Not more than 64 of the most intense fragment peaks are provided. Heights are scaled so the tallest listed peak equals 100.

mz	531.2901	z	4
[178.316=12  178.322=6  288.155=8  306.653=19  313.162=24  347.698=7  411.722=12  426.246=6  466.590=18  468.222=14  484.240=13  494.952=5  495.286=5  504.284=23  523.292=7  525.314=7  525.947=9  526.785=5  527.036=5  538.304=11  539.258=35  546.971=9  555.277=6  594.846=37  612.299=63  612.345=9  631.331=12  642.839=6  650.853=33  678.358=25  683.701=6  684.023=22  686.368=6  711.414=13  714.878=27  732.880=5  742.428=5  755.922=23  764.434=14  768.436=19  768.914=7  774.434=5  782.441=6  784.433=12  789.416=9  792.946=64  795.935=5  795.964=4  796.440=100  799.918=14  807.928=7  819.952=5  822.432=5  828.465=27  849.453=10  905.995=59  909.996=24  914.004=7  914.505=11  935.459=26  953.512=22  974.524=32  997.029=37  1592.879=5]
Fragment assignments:
y4: 484.240
y5: 555.277
y6: 612.299
y6^2: 306.653
y8: 822.432
y13^2: 686.368
y14^2: 714.878
y16^2: 807.928
y18^2: 914.004
z4: 468.222
z5: 539.258
z9: 935.459
z12^2: 642.839
z13^2: 678.358
z16^2: 799.918
z17^2: 849.453
z18^2: 905.995
z19^2: 974.524
z20^3: 683.701
b7^2: 347.698
b13^2: 650.853
b14^3: 466.590
b15^2: 755.922
b15^3: 504.284
b16^2: 784.433
b16^3: 523.292
b17^2: 819.952
b17^3: 546.971
c3: 313.162
c4: 426.246
c5: 525.314
c6: 612.345
c7: 711.414
c8: 768.436
c11^2: 538.304
c12^2: 594.846
c15^2: 764.434
c16^2: 792.946
c17^2: 828.465
c18^2: 909.996
c19^2: 953.512
c20^2: 997.029
p-H2O^4: 526.785
p-NH3^4: 527.036
y18^2+i: 914.505
Best hit: GTHLVSVGAVHLEPLGAYSSK
Reliability: 0.99
Alternative assignments: none
Mods: none | Monoisotopic mass: 2121.1219 Da | Mass error: +4.4 ppm | Matched intensity: 78% | Bonds covered: 19 of 20 | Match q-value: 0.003 | Precursor neutral mass: 2121.131 Da | Stretches of unproven order: V10-H11

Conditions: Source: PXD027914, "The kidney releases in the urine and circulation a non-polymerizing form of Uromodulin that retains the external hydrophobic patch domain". Sample conditions: organism: Homo sapiens; method: Orbitrap Fusion Lumos, trypsin digest, EThcD. Digestion of the proteins employed trypsin. Fragmentation was carried out by EThcD.